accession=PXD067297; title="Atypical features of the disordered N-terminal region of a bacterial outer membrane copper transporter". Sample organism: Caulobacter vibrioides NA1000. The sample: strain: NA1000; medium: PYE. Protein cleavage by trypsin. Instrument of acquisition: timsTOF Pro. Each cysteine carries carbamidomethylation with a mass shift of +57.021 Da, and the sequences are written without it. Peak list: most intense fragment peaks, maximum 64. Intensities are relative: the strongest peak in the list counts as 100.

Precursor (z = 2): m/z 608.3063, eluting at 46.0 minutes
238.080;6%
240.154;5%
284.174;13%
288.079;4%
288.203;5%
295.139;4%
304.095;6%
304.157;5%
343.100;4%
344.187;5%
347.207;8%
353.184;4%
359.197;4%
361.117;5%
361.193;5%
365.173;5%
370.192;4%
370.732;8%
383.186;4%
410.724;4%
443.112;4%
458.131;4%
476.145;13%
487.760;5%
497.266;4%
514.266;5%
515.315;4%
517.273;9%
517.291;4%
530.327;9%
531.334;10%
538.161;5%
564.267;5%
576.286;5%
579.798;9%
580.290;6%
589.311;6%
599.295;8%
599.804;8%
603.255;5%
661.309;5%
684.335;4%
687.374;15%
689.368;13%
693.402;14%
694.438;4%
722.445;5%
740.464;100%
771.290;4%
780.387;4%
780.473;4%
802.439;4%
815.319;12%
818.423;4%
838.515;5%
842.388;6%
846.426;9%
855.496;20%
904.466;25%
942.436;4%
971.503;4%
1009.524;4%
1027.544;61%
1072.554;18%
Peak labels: 288.203: y2, 304.095: internal MGD, 343.100: b4-H2O, 361.117: b4, 370.732: y6++, 458.131: b5-H2O, 476.145: b5, 514.266: y9++, 530.327: y4, 579.798: y10++, 599.295: parent-H2O++, 599.804: parent-NH3++, 722.445: y6-H2O, 740.464: y6, 815.319: b8, 855.496: y7, 1009.524: y9-H2O, 1027.544: y9
Possible sequences:
#1 GMGDDPLEILR (0.99)
Modified residues: none | Precursor error: +1.3 ppm | Intensity explained: 49% | Backbone bonds with an ion: 7 of 10 | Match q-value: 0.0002 | From protein: Nicotinate-nucleotide--dimethylbenzimidazole phosphoribosyltransferase (CCNA_01367, A0A0H3C745) | Position in protein: 187-197 | Taxon: Caulobacter vibrioides | Precursor neutral mass: 1214.598 Da | Termini: one end was not made by the enzyme | Stretches of unproven order: G3-D4, P6-L7, L10-R11